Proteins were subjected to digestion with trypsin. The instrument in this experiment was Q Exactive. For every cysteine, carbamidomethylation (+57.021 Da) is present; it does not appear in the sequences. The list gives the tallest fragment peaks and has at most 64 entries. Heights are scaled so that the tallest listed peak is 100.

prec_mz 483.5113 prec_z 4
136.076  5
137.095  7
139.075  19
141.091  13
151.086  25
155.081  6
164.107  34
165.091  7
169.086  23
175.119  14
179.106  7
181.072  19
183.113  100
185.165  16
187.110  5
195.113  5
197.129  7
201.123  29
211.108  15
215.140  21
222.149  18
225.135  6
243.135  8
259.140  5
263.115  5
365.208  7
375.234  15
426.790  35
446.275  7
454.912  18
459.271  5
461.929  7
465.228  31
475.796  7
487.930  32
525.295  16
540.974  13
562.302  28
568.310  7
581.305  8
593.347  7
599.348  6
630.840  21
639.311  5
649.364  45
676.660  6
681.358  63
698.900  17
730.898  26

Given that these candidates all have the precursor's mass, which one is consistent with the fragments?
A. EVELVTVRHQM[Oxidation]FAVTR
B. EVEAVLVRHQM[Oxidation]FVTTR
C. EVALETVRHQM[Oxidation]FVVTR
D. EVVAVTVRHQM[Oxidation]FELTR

The peptide is EVELVTVRHQM[Oxidation]FAVTR (A).

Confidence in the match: 99%
Annotated peaks: 175.12 is y1, 375.23 is y3, 446.28 is y4, 593.35 is y5, 581.31 is y9++, 630.84 is y10++, 681.36 is y11++, 730.90 is y12++, 525.30 is y13+++, 568.31 is y14+++, 259.14 is y2-NH3, 649.36 is y11-CH4SO++, 698.90 is y12-CH4SO++, 211.11 is b2-H2O, 201.12 is a2